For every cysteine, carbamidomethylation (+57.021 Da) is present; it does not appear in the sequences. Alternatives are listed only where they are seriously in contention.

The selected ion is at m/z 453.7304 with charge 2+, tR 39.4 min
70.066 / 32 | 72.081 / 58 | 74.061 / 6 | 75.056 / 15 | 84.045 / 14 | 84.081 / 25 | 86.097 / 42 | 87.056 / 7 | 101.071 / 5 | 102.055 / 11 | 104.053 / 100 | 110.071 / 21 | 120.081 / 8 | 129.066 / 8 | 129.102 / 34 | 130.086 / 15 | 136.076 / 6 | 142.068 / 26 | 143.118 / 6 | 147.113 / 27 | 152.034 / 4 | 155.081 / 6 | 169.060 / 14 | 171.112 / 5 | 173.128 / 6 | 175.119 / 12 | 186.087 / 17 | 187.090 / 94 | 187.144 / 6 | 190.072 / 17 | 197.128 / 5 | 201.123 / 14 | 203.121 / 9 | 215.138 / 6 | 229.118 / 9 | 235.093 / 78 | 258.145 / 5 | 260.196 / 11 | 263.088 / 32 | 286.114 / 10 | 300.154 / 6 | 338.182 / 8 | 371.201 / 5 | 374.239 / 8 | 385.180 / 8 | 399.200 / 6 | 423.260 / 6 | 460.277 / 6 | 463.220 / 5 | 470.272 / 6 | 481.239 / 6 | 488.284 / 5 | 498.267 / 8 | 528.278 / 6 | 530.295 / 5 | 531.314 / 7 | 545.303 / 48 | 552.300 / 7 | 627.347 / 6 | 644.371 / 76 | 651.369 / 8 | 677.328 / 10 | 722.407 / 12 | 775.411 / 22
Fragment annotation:
* 147.113 = y1 +K
* 260.196 = y2 +L
* 374.239 = y3 +N
* 488.284 = y4 +N
* 545.303 = y5 +G
* 644.371 = y6 +V
* 775.411 = y7 +M
* 263.088 = b2 +MM
* 129.102 = y1-H2O
* 130.086 = y1-NH3
* 470.272 = y4-H2O
* 528.278 = y5-NH3
* 627.347 = y6-NH3
* 235.093 = a2
* 286.114 = internal GNN
* 385.180 = internal VGNN
* 399.200 = internal GNNL
* 72.081 = imm(V)
* 84.081 = imm(K-NH3)
* 86.097 = imm(L/I)
* 87.056 = imm(N)
* 104.053 = imm(M)
Leading candidate: MMVGNNLK
Estimated confidence: 0.99
Theoretical neutral mass: 905.4463 Da
Matched intensity: 56%
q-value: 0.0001
Precursor neutral mass: 905.446 Da
Residues whose order the peaks leave open: none

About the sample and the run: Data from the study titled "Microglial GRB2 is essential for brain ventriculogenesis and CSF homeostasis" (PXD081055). The origin of the sample is Mus musculus. The study asks how loss of the adaptor protein GRB2 in microglia affects brain development and cerebrospinal fluid homeostasis. Whole brains from control (Grb2 fl/fl) mice and hydrocephalic mice with microglia-specific Grb2 deletion (Cx3cr1-Cre Grb2 fl/fl) were compared by label-free proteomics. Conditions of this sample: material: whole brain; genotype: microglia-specific Grb2 knockout (Cx3cr1-Cre Grb2 fl/fl); health: hydrocephalus. Enzyme: trypsin. Setup: Q Exactive Plus, HCD.